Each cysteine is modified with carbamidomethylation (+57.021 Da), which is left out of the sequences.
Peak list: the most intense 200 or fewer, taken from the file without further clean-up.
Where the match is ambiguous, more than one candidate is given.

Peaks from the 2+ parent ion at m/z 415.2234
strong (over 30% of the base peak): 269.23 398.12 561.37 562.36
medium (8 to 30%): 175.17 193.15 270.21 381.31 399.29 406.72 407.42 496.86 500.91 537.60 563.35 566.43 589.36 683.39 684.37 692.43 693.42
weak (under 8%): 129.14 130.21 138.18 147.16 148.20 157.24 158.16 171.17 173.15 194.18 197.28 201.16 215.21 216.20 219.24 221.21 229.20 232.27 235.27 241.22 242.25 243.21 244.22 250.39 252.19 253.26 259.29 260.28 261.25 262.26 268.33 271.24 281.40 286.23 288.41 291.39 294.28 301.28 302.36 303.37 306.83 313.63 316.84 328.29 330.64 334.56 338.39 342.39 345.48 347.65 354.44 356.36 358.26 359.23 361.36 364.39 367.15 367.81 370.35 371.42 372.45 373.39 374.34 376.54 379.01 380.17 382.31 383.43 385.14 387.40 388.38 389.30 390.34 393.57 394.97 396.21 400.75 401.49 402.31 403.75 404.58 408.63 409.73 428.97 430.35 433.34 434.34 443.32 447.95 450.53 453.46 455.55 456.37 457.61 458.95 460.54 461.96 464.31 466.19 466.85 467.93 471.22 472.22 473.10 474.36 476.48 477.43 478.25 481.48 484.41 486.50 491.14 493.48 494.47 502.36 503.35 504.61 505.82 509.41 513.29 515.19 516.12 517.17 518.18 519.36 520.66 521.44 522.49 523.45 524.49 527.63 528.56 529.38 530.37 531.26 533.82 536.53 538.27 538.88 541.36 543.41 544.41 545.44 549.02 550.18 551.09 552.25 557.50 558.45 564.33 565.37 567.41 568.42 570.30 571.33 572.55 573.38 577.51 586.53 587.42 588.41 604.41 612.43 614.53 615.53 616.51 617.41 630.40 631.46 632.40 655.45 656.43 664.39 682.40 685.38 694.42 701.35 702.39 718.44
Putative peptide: HMPGFLK - very likely
Mods: none
Molecular formula: C39H60N10O8S
Bond coverage: 5 of 6
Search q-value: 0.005
Observed mass: 828.432 Da
Stretches of unproven order: P3-G4
Identified fragments:
129.14  y1-H2O
147.16  y1
241.22  a2
243.21  y2-NH3
260.28  y2
269.23  b2
407.42  y3
561.37  y5
570.30  b5
683.39  b6
692.43  y6

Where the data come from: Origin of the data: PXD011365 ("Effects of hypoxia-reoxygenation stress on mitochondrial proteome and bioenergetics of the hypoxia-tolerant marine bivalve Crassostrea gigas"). Sample: Magallana gigas. Conditions of this sample: material: gill mitochondria; extract: phosphoprotein-enriched mitochondrial proteins. Digested with trypsin. Expect fragment mass errors of up to 0.5 m/z.